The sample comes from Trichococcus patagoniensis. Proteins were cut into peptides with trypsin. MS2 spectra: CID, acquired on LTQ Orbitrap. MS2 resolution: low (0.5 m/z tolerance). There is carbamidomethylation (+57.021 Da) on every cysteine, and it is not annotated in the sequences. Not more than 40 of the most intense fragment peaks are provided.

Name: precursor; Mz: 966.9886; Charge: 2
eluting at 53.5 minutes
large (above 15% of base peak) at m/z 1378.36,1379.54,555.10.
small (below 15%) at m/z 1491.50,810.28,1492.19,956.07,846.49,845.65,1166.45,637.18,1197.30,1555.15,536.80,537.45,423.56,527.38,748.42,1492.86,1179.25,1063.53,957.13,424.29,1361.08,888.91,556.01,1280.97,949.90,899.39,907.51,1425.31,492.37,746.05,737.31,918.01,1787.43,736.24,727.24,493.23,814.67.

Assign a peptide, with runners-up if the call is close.
1. EIAQLPDPIGYVEEMTK (prob. 99%)

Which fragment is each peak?
m/z 637.18: y5
m/z 736.24: y6
m/z 899.39: y7
m/z 956.07: y8
m/z 1166.45: y10
m/z 1378.36: y12
m/z 1491.50: y13
m/z 810.28: y14++
m/z 845.65: y15++
m/z 555.10: b5
m/z 1197.30: b11
m/z 1179.25: b11-H2O
m/z 556.01: b5 M+1
m/z 957.13: y8 M+1
m/z 1379.54: y12 M+1

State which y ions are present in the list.
y5, y6, y7, y8, y10, y12, y13, y14 and y15.